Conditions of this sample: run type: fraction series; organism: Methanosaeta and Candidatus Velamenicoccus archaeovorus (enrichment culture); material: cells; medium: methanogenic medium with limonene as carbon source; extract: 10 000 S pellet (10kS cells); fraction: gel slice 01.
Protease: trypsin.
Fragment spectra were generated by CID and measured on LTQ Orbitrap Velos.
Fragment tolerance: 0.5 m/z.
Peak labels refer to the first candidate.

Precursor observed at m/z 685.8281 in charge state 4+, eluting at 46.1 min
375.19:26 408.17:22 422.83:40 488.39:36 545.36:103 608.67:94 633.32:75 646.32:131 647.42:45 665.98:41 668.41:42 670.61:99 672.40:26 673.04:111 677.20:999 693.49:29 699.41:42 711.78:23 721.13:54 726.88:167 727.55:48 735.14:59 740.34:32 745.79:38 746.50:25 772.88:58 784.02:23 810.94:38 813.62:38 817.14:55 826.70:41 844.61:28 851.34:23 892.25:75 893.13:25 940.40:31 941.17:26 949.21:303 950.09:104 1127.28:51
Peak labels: [(949.21, "b15++"), (726.88, "b18-H2O+++"), (646.32, "y6"), (545.36, "y5"), (1127.28, "b19++"), (647.42, "y6 13C"), (422.83, "y8++"), (488.39, "y4"), (844.61, "y8"), (375.19, "y3"), (408.17, "b3")]
ID: YEDIKENITMREEMNPTTGIAER (probable, 90%)
Molecular formula: C114H186N32O42S2
Cleavages seen: 6 of 22
Neutral mass: 2739.283 Da
Order taken from the database: Y1-D3, I4-N15, P16-T17, A21-R23